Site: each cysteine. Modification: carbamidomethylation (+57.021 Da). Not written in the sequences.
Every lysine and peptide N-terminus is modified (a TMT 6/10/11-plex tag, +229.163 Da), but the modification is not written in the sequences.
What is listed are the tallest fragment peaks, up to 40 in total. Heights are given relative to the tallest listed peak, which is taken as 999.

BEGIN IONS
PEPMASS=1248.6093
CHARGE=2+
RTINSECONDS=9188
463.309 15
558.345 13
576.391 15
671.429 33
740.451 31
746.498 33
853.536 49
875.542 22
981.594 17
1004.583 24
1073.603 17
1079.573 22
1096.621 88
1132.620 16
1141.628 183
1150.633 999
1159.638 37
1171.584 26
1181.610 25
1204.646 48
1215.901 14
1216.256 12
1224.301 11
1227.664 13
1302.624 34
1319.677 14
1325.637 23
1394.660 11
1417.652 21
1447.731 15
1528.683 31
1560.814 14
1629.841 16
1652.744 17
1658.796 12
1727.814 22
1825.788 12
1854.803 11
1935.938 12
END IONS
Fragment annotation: 463.309 [y2+ +SK] | 576.391 [y3+ +L] | 746.498 [y5+ +GL] | 875.542 [y6+ +E] | 1004.583 [y7+ +E] | 1171.584 [y8+ +S[+79.9663]] | 1302.624 [y9+ +M] | 1417.652 [y10+ +D] | 1658.796 [y12+ +IQ] | 1825.788 [y13+ +S[+79.9663]] | 558.345 [b3+ +SQL] | 671.429 [b4+ +L] | 1079.573 [b7+ +S[+79.9663]IQ] | 1325.637 [b9+ +DM] | 1073.603 [y8-H3PO4+] | 1204.646 [y9-H3PO4+] | 1319.677 [y10-H3PO4+] | 1447.731 [y11-H3PO4+] | 1528.683 [y11-NH3+] | 1560.814 [y12-H3PO4+] | 1727.814 [y13-H3PO4+] | 740.451 [b5-H3PO4+] | 853.536 [b6-H3PO4+] | 981.594 [b7-H3PO4+] | 1096.621 [b8-H3PO4+] | 1227.664 [b9-H3PO4+] | 1394.660 [b10-H3PO4+] | 1652.744 [b12-H3PO4+] | 1935.938 [b15-H3PO4+]
Leading candidate: SQLLS[+79.9663]IQDMS[+79.9663]EEGLLSK
P(correct): 99%
PTMs: phosphorylation on S5 and phosphorylation on S10
Mass error: +0.1 ppm
Intensity explained: 35%
Bonds covered: 11 of 16
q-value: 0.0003
Order taken from the database: S1-L3, I6-Q7, G13-L14, S16-K17

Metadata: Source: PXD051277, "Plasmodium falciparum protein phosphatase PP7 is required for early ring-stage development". The sample under study is from Plasmodium falciparum 3D7. Experimental condition: strain: 3D7 DiCre PP7-HA:loxP; material: schizonts (saponin-lysed parasite pellet); medium: RPMI 1640 with Albumax II in human erythrocytes; extract: SMOAC phosphopeptide enrichment, basic reversed-phase fractionation; tmt channels: vehicle (DMSO) vs rapamycin-induced PP7 disruption, 5 each; fraction: fraction 4. Peptides were produced with trypsin as the protease. MS/MS on Orbitrap Eclipse, fragmentation by CID.